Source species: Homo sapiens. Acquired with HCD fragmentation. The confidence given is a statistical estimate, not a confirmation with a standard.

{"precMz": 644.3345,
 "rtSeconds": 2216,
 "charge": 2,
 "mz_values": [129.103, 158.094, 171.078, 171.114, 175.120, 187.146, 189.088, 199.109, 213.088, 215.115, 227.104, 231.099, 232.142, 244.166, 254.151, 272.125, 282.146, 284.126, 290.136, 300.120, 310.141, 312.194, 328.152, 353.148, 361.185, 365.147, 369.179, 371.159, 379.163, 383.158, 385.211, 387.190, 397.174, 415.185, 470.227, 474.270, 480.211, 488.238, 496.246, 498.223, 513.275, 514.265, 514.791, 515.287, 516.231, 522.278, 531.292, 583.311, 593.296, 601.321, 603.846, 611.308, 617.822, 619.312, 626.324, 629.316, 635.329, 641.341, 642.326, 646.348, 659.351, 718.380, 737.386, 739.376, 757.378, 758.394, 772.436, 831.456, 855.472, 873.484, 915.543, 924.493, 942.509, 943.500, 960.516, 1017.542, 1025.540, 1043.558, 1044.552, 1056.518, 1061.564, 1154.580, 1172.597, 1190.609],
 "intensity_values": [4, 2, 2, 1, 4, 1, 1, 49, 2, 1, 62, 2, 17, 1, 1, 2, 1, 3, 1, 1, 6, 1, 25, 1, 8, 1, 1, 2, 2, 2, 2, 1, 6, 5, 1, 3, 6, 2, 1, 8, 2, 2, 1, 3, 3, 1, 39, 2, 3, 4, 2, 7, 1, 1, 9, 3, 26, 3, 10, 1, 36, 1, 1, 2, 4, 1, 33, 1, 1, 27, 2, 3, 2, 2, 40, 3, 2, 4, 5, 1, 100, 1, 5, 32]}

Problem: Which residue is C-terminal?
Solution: Arginine (R).

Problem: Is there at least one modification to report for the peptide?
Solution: Nope.

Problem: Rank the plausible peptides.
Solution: PETSTLQGLEGR (99%)

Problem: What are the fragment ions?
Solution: y1-NH3 158.094 | internal-TS-H2O 171.078 | internal-GL 171.114 | y1 175.120 | internal-TS 189.088 | a2 199.109 | internal-ET-H2O 213.088 | y2-NH3 215.115 | b2 227.104 | internal-ET 231.099 | y2 232.142 | internal-TST-H2O 272.125 | internal-TST 290.136 | b3-H2O 310.141 | b3 328.152 | y3 361.185 | a4 387.190 | b4-H2O 397.174 | b4 415.185 | y4 474.270 | a5 488.238 | b5-H2O 498.223 | y5-H2O 513.275 | y5-NH3 514.265 | b5 516.231 | y10-H2O 2+ 522.278 | y5 531.292 | a6 601.321 | b6-H2O 611.308 | b6 629.316 | precursor-H2O 2+ 635.329 | y6-H2O 641.341 | y6-NH3 642.326 | y6 659.351 | b7 757.378 | y7 772.436 | y8-H2O 855.472 | y8 873.484 | y9-H2O 942.509 | y9 960.516 | y10-H2O 1043.558 | b10 1056.518 | y10 1061.564 | y11-H2O 1172.597 | y11 1190.609

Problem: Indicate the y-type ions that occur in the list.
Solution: y1, y2, y3, y4, y5, y6, y7, y8, y9, y10 and y11.

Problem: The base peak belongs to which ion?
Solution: Ion y10 is the peak at m/z 1061.564: the last 10 residues (TSTLQGLEGR), charge 1+.

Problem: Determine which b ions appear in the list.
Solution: b2, b3, b4, b5, b6, b7 and b10.